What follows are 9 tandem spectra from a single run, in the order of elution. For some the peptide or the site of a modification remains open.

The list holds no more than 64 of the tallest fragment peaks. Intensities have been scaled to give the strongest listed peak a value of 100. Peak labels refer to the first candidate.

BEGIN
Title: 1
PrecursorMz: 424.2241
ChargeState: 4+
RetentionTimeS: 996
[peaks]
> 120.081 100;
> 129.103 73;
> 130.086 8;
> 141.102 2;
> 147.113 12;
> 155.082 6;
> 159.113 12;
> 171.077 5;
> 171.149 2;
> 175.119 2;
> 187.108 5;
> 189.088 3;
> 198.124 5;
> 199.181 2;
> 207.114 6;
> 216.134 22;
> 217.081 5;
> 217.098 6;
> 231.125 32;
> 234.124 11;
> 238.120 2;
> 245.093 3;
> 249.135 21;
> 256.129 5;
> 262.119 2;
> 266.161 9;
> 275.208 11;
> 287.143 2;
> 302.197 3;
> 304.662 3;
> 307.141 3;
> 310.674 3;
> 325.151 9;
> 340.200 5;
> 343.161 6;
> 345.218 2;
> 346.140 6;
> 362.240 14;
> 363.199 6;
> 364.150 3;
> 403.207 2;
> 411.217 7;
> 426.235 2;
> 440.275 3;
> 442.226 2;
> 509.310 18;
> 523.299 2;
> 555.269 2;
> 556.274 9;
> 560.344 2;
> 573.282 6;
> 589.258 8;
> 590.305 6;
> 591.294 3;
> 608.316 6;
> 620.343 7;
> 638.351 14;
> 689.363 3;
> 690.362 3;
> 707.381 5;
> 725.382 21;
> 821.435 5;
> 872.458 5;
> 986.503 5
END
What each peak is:
147.113  y1 +K
275.208  y2 +K
362.240  y3 +S
509.310  y4 +F
638.351  y5 +E
725.382  y6 +S
363.199  y6 2+
872.458  y7 +F
986.503  y8 +N
266.161  b2 +KH
608.316  b6
304.662  b6 2+
707.381  b7 +V
821.435  b8 +N
411.217  b8 2+
129.103  y1-H2O
130.086  y1-NH3
345.218  y3-NH3
620.343  y5-H2O
310.674  y5-H2O 2+
249.135  b2-NH3
403.207  b4-NH3
590.305  b6-H2O
591.294  b6-NH3
690.362  b7-NH3
155.082  int(PG)
159.113  int(SV-CO)
171.077  int(TS-H2O)
187.108  int(SV)
189.088  int(TS)
198.124  int(SK-H2O)
216.134  int(SK)
217.081  int(SE)
234.124  int(NF-CO)
238.120  int(PGT-H2O)
256.129  int(PGT)
262.119  int(NF)
343.161  int(PGTS)
346.140  int(FSE-H2O)
364.150  int(FSE)
556.274  int(PGTSVN)
120.081  immonium F
Top candidate: KHPGTSVNFSEFSKK picked at isotope +1
Chance of being right: 99%

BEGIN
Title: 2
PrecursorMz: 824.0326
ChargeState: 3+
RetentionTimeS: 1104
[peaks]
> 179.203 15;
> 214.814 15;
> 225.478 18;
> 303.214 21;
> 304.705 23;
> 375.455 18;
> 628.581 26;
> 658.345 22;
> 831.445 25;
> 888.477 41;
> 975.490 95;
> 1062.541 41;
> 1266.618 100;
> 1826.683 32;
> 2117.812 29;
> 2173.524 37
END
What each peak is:
303.214  y2 +RK
831.445  y10
888.477  y11 +G
975.490  y12 +S
1062.541  y13 +S
1266.618  y15 +GF
Top candidate: SSGSM[+15.9949]SGGFGSSRGFSSGGGGGGGSVRK picked at isotope +3
Chance of being right: 60%

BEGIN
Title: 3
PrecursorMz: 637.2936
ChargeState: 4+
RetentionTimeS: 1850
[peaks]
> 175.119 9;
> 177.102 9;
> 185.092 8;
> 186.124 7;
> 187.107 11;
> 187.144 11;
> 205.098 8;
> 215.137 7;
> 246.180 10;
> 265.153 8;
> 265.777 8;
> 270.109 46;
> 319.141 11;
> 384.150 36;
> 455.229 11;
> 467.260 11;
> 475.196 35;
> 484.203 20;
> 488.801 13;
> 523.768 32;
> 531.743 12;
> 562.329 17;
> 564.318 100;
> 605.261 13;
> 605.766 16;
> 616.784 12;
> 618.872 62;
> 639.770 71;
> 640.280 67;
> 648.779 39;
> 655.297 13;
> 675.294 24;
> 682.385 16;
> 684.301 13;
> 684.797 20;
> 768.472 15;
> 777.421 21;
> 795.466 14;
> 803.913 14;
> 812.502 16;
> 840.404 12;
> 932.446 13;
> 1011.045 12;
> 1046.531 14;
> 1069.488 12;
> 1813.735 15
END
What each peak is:
246.180  y2 +VK
564.318  y5 +GFN
777.421  y7 +NV
1046.531  y10 +PGD
523.768  y10 2+
187.107  b2 +SV
484.203  b8 2+
605.261  b10 2+ +LE
648.779  b11 2+ +S
684.301  b12 2+ +A
932.446  y9-NH3
475.196  b8-H2O 2+
531.743  b9-H2O 2+
639.770  b11-H2O 2+
675.294  b12-H2O 2+
177.102  int(GF-CO)
187.144  int(TL-CO)
205.098  int(GF)
215.137  int(TL)
270.109  int(PGD)
319.141  int(GFN)
384.150  int(PGDN)
605.766  b10 2+ M+1
684.797  b12 2+ M+1
Top candidate: SVEM[+15.9949]HHETLESAMPGDNVGFNVK picked at isotope +2
Chance of being right: 85%

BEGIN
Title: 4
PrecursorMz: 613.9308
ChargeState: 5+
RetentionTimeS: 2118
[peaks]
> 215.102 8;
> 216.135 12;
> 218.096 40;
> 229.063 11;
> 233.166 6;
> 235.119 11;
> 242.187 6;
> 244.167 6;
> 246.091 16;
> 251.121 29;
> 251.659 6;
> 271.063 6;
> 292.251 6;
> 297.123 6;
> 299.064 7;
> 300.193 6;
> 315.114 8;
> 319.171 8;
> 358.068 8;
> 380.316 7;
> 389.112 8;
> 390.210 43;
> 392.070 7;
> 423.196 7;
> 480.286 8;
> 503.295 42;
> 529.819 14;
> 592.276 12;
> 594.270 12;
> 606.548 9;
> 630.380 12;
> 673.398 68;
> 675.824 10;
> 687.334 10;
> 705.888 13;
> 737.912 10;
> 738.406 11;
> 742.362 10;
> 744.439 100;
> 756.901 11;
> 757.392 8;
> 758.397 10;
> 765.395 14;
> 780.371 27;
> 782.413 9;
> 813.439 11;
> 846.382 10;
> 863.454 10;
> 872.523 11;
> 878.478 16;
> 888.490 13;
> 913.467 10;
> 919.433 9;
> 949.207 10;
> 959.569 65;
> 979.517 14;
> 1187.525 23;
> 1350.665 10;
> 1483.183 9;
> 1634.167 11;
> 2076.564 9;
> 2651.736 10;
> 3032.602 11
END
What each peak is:
319.171  y3 +GSR
390.210  y4 +A
503.295  y5 +I
673.398  y7 +GI
744.439  y8 +A
872.523  y9 +K
959.569  y10 +S
480.286  y10 2+
529.819  y11 2+ +V
737.912  y15 2+
888.490  y18 2+ +STL
738.406  y22 3+
878.478  y26 3+
246.091  b2 +NM
229.063  b2-NH3
315.114  b3-H2O
218.096  a2
215.102  int(VD)
216.135  int(KS)
300.193  int(SVI)
423.196  int(AHVD)
Top candidate: NMSVIAHVDHGKSTLTDSLVSKAGIIAGSR picked at isotope +1
Chance of being right: 90%

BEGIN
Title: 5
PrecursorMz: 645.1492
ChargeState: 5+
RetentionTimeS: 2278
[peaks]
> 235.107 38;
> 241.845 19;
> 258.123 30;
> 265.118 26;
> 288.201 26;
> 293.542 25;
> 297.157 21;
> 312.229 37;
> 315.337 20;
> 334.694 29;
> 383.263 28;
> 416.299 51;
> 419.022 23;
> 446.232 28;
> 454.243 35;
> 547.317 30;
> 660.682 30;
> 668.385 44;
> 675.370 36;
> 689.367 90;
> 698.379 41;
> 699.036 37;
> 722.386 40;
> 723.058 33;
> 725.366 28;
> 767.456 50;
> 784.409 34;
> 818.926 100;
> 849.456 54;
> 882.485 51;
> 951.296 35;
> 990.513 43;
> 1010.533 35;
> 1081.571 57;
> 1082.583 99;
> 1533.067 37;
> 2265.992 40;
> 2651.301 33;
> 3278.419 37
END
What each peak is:
288.201  y2 +LR
416.299  y3 +K
668.385  y5 +HD
334.694  y5 2+
767.456  y6 +V
882.485  y7 +D
1010.533  y8 +Q
1081.571  y9 +A
689.367  y12 2+ +PAQ
818.926  y15 2+ +TAS
990.513  y19 2+
660.682  y19 3+
698.379  y20 3+ +I
1082.583  y21 2+ +A
849.456  y24 3+ +PVW
312.229  b3 +VVL
383.263  b4 +A
675.370  b6 +YE
235.107  int(AY)
258.123  int(WA)
297.157  int(PAQ)
454.243  int(PVWA)
Top candidate: VVLAYEPVWAIGTGKTASPAQAQDVHDKLR picked at isotope +1
Chance of being right: 99%

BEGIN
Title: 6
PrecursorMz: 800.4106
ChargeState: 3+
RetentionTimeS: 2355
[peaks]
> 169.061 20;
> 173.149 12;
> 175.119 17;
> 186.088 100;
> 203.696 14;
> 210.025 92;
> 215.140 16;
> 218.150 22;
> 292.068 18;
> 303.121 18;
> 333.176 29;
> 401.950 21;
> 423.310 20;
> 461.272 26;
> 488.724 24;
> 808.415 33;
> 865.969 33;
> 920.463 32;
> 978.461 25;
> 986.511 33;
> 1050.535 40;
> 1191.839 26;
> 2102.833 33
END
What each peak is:
218.150  y2 +AK
333.176  y3 +D
461.272  y4 +K
808.415  y15 2+
1050.535  y19 2+
186.088  b2 +AN
169.061  b2-NH3
Top candidate: ANLENQIAEAEERGEIAVKDAK picked at isotope +1
Chance of being right: 90%

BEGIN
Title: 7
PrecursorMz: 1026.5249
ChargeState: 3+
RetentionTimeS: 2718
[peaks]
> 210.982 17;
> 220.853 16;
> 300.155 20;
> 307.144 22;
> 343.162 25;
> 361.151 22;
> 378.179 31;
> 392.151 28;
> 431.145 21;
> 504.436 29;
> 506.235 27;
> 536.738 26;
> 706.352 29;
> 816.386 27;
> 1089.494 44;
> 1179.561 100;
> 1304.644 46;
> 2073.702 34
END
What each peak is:
307.144  y2 +C[+57.0215]K
378.179  y3 +A
506.235  y4 +Q
706.352  y6 +SL
1179.561  y11
343.162  b4
1089.494  b10
361.151  y3-NH3
536.738  b10-NH3 2+
Top candidate: GVADKAC[+57.0215]NC[+57.0215]LLLKVNQIGSVTESLQAC[+57.0215]K picked at isotope +1
Chance of being right: 90%

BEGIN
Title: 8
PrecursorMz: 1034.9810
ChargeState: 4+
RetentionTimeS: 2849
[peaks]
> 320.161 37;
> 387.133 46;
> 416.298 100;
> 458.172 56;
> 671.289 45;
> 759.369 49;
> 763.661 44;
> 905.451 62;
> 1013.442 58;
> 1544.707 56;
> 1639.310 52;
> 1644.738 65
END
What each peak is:
416.298  y3 +IRK
905.451  y7
387.133  b3 +C[+57.0215]PE
458.172  b4 +A
1013.442  b9-NH3
Top candidate: C[+57.0215]PEALFQPSFLGMESC[+57.0215]GIHETTYNSIMKC[+57.0215]DVDIRK picked at isotope +3
Chance of being right: 45%
Alternatives: C[+57.0215]PEALFQPSFLGM[+15.9949]ESC[+57.0215]GIHETTFNSIMKC[+57.0215]DVDIRK picked at isotope +3, probability 15%

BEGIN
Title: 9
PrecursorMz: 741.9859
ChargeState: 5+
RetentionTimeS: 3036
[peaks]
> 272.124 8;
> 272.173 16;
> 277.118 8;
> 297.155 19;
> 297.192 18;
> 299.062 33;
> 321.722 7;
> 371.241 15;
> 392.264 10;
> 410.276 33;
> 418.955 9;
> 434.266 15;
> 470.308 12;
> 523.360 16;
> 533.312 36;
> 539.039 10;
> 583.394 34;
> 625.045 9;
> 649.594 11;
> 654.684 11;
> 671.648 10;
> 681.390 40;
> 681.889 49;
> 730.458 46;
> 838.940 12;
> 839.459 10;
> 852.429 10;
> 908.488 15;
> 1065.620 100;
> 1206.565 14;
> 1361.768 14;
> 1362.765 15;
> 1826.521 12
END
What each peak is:
272.173  y2 +PR
371.241  y3 +V
470.308  y4 +V
583.394  y5 +L
730.458  y6 +F
434.266  y7 2+ +H
1065.620  y9 +PT
533.312  y9 2+
1361.768  y12 +PQA
681.390  y12 2+
277.118  int(FE)
297.155  int(PQA)
297.192  int(PAK)
410.276  int(IPAK)
523.360  int(PAKIL)
681.889  y12 2+ M+1
1362.765  y12 M+1
Top candidate: EIPAKILFEDDQC[+57.0215]IAFHDVTPQAPTHFLVVPR picked at isotope +2
Chance of being right: 90%

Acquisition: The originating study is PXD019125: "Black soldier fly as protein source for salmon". The sample originates from Salmo salar. Sample details: material: skin mucus; time: 7 weeks of feeding. Proteins were proteolysed with trypsin. Fragmentation by HCD; spectra measured on Q Exactive.